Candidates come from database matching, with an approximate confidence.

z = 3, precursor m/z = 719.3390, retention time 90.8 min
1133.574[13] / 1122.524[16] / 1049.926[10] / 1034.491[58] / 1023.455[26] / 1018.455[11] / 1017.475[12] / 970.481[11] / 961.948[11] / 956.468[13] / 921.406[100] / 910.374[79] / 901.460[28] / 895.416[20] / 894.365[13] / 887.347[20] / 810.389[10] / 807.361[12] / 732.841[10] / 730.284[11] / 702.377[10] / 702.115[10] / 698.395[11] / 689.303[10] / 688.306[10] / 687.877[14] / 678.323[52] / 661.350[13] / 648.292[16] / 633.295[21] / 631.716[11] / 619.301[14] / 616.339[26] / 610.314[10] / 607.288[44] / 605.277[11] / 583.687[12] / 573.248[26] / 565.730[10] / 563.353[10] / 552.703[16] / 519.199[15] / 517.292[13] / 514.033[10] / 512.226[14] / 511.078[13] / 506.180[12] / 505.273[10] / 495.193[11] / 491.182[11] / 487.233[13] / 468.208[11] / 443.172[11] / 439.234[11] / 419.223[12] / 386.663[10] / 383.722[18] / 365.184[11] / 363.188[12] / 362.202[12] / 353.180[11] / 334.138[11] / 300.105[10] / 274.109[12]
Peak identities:
y(3) +TNK	362.202
y(5) +MN	607.288
y(6) +A	678.323
y(7) +E	807.361
y(8) +N	921.406
y(9) +L	1034.491
y(10) +V	1133.574
b(4)	519.199
b(7) +LYD	910.374
b(8) +L	1023.455
b(9) +V	1122.524
y(9)-17	1017.475
First choice: MMQQLYDLVLNEAMNTNK, 99%
Elemental formula: C91H150N24O30S3 | Calculated mass: 2155.0112 Da | Mass error: -7.4 ppm | Share of listed intensity explained: 39% | Cleavages seen: 9 of 17 | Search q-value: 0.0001 | Protein: Multiple inositol polyphosphate phosphatase 1 (MINPP1, A0A673ZKH6) | Residues: 98-115 | Precursor neutral mass: 2154.995 Da | Order not fixed by the main ion series: M1-Q4, L5-D7, M14-N15, T16-K18

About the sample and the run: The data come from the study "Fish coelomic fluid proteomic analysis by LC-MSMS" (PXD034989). The digest was prepared with trypsin. Measured on timsTOF Pro.